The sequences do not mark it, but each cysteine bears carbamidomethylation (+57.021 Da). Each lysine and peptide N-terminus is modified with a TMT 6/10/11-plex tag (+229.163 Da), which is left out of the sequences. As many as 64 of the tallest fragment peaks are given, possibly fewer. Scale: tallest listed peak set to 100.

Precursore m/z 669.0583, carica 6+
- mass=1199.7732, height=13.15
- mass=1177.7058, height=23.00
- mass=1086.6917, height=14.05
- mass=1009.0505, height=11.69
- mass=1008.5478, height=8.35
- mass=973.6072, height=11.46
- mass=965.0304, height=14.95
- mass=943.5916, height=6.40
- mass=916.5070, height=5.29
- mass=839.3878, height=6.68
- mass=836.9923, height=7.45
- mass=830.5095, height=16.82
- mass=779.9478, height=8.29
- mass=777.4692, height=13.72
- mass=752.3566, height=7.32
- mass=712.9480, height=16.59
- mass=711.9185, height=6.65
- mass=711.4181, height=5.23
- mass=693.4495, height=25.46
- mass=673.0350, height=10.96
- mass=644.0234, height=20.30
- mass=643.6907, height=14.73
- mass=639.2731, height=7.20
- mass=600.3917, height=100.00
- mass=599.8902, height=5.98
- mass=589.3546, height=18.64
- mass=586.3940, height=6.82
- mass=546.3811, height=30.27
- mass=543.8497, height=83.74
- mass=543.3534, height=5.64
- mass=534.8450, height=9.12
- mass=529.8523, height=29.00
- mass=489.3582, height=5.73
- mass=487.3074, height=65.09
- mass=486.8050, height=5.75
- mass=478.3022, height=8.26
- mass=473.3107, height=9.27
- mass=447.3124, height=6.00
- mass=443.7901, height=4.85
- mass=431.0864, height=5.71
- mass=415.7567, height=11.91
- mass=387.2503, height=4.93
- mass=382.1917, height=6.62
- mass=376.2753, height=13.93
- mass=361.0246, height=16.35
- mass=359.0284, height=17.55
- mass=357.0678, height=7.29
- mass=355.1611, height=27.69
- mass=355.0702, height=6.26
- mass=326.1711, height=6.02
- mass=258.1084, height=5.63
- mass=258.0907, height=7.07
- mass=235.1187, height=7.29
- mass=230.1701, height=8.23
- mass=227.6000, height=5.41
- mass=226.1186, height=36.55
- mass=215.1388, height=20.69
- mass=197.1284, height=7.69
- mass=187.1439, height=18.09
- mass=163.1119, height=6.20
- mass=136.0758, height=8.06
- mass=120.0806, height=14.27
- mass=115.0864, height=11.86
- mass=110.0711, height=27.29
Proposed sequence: KGELSIIPQEITLLSPCLHMLPHLHFGLK
Match confidence: almost certain, 99%
Monoisotopic mass: 4008.3029 Da
Precursor error: +0.8 ppm
Intensity explained: 81%
Bonds covered: 19 of 28
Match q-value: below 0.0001
Protein's organism: Mus musculus
Measured neutral mass: 4008.306 Da
Order not fixed by the main ion series: K1-E3, P8-Q9, I11-L14, C17-L18, M20-L21, P22-H23
Marked peaks: 600.3917 = b7++, 543.8497 = b6++, 487.3074 = b5++, 226.1186 = int PQ, 546.3811 = y3, 355.1611 = int PQE, 110.0711 = immonium H, 693.4495 = y4, 1177.7058 = y8, 215.1388 = int IT, 644.0234 = y14+++ 13C, 589.3546 = y8++, 187.1439 = int IT-CO, 830.5095 = y5, 712.9480 = b9++, 965.0304 = y14++, 643.6907 = y14+++, 120.0806 = immonium F, 1086.6917 = b6, 376.2753 = y1, 777.4692 = b10++, 1199.7732 = b7, 415.7567 = y5++, 1009.0505 = y15++ 13C, 973.6072 = b5, 534.8450 = b6-H2O++, 1008.5478 = y15++, 779.9478 = y11++, 478.3022 = b5-H2O++, 230.1701 = intact tag, 197.1284 = int IT-H2O, 752.3566 = int PCLHML, 235.1187 = int PH, 639.2731 = int PCLHM, 258.0907 = int PC, 711.9185 = y10++ 13C, 382.1917 = int LHM, 943.5916 = y6, 489.3582 = y2, 258.1084 = int QE, 916.5070 = y13++, 711.4181 = y10++, 387.2503 = b3++, 443.7901 = b4++

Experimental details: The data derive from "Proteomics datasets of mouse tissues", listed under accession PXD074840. The sample analysed here came from Mus musculus. Recorded for this sample: strain: C57BL/6N; sex: male and female mixed in TMT set. The enzyme used for digestion was trypsin. The peptide ions were fragmented by HCD; the mass spectrometer was Orbitrap Exploris 240.